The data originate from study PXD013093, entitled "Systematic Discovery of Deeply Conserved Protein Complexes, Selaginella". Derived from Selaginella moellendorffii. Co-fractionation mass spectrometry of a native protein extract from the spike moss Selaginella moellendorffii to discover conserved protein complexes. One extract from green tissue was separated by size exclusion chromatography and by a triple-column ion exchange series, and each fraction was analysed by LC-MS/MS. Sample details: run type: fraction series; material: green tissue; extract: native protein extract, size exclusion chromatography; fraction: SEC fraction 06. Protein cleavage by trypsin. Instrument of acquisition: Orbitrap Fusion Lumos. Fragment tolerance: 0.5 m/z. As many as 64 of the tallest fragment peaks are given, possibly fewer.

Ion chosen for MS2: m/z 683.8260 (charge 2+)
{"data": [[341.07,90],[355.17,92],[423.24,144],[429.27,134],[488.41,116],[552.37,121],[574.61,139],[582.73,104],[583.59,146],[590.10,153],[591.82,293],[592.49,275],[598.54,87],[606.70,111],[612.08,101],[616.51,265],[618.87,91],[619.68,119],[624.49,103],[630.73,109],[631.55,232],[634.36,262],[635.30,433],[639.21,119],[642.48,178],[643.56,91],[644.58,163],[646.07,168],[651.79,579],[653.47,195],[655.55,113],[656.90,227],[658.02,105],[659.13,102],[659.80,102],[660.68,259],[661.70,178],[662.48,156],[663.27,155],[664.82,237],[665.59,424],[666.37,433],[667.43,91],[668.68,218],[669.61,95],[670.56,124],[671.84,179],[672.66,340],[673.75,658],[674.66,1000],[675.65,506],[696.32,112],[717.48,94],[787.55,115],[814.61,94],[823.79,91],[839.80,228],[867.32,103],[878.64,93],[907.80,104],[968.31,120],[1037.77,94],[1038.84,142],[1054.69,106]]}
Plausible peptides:
- AIQM[Oxidation]NIQETM[Oxidation]R (confidence 99%)
PTMs: oxidation on M4 and oxidation on M10
Molecular formula: C54H95N17O20S2
Theoretical neutral mass: 1365.6381 Da
Error: -0.5 ppm
Backbone bonds with an ion: 2 of 10
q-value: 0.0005
Organism: Selaginella moellendorffii
Observed mass: 1365.637 Da
Residues the ladder does not order: A1-Q7, T9-R11
What each peak is: y3 423.24, y4 552.37, p-H2O²⁺ 674.66